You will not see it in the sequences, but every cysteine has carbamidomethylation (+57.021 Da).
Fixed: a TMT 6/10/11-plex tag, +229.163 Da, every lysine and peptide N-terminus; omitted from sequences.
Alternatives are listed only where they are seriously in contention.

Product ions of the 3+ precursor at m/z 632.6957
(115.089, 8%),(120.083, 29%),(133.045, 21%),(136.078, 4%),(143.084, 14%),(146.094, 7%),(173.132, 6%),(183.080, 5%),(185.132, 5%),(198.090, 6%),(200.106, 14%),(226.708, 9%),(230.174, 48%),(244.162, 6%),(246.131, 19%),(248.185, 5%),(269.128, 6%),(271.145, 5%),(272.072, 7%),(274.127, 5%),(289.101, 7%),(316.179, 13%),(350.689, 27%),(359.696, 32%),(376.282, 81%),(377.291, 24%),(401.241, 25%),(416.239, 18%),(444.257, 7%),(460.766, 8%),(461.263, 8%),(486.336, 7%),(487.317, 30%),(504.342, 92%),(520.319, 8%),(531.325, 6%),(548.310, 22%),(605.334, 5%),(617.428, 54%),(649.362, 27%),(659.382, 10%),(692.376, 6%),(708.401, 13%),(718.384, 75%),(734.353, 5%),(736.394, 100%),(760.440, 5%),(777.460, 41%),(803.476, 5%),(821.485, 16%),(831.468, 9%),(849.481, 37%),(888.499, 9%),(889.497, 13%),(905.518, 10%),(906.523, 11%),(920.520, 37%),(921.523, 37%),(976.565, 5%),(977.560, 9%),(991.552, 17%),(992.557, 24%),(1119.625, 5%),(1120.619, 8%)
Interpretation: GNFTSIAAQCLQK
P(correct): 0.99
Competing matches: none
Monoisotopic mass: 1895.0341 Da; Error: +16.4 ppm; Bond coverage: 11 of 12; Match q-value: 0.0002; Order taken from the database: G1-N2
Fragment assignments: {"AA-CO internal": 115.089, "imm F": 120.083, "imm C(cam)": 133.045, "AA internal": 143.084, "IA internal": 185.132, "AQ internal": 200.106, "whole tag": 230.174, "y2-NH3^2+": 244.162, "CL-CO internal": 246.131, "AAQ internal": 271.145, "CL internal": 274.127, "QC internal": 289.101, "y1": 376.282, "y1 iso1": 377.291, "b2": 401.241, "y2-H2O": 486.336, "y2-NH3": 487.317, "y2": 504.342, "a3": 520.319, "b3": 548.310, "y3": 617.428, "b4": 649.362, "a5": 708.401, "b5-H2O": 718.384, "b5": 736.394, "y4-NH3": 760.440, "y4": 777.460, "a6": 821.485, "b6-H2O": 831.468, "b6": 849.481, "y5-NH3": 888.499, "y5": 905.518, "y5 iso1": 906.523, "b7": 920.520, "b7 iso1": 921.523, "y6": 976.565, "b8": 991.552, "b9": 1119.625}

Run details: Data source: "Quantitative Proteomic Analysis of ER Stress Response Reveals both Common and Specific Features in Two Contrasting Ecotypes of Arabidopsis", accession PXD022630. Species sampled: Arabidopsis thaliana. Conditions of this sample: material: whole seedlings. Peptides were generated by digestion with trypsin. Precursors were fragmented using HCD; instrument: Q Exactive.